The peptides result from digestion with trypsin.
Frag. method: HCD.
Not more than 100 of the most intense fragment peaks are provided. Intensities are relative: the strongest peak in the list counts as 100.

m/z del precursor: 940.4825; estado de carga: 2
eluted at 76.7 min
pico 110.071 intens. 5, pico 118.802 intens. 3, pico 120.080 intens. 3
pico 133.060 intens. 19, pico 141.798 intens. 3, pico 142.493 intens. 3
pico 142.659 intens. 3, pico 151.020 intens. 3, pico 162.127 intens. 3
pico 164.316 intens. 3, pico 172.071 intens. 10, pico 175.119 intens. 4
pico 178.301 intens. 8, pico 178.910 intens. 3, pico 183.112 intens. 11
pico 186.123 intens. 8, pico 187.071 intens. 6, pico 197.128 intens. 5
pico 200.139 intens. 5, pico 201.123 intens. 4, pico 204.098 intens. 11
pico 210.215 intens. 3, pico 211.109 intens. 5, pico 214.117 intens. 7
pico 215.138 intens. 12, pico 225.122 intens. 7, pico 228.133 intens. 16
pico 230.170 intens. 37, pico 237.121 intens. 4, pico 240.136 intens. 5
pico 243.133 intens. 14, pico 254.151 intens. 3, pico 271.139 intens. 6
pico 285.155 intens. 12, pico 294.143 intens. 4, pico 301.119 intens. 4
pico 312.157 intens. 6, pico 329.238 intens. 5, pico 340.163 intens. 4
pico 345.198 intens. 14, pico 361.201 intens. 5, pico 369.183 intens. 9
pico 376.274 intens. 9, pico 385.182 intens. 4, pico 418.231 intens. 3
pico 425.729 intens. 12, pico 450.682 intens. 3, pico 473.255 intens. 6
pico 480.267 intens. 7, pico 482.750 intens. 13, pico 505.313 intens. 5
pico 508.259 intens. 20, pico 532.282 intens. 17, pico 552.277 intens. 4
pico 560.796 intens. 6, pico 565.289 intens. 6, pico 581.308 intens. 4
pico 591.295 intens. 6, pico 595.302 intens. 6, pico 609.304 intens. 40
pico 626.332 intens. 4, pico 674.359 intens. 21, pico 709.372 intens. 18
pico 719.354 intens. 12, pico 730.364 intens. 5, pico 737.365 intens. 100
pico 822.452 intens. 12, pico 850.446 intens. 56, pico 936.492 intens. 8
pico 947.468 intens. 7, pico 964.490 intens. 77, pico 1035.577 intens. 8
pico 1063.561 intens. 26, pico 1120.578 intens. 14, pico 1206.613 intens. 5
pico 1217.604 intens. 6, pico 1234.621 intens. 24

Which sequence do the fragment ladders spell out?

From precursor m/z 940.4825 and charge 2+, the neutral mass comes to 1878.950 Da.

Series: b; read from: N-terminus; start: a proton (1.007):
b1 345.198: +344.191 = D with the terminal +229.16
b2 508.259: +163.061 = Y
b3 609.304: +101.045 = T
b4 737.365: +128.061 = Q
b5 850.446: +113.081 = L/I
b6 964.490: +114.044 = N
b7 1063.561: +99.071 = V
b8 1120.578: +57.017 = G
b9 1234.621: +114.043 = N
Delta mass, final b ion to full peptide (MH+ minus water): 627.33 = a gap (residues unknown)

These singly charged ions give only part of the sequence: [TMT6plex]-DYTQLNVGN<gap 627.33>. I and L are not distinguished.

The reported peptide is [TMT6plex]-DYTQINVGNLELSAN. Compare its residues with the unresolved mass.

The gap of 627.33 is LELSAN, calculated 627.323.
Whole peptide: calculated 1878.953 Da, measured 1878.950.

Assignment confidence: confident, 99%
Peak labels:
y1 133.060
internal GN 172.071
internal LS-18 183.112
internal NV-28 186.123
y2-17 187.071
internal IN-28 200.139
internal LS 201.123
y2 204.098
internal NV 214.117
internal LE-28 215.138
internal LE-18 225.122
internal IN 228.133
intact tag 230.170
internal LE 243.133
internal NVG 271.139
internal GNL 285.155
b1 345.198
internal NVGN 385.182
a2 480.267
b2 508.259
a3 581.308
b3-18 591.295
b3 609.304
a4 709.372
b4-18 719.354
b4 737.365
a5 822.452
b5 850.446
a6 936.492
b6-17 947.468
b6 964.490
b7 1063.561
b8 1120.578
b9-17 1217.604
b9 1234.621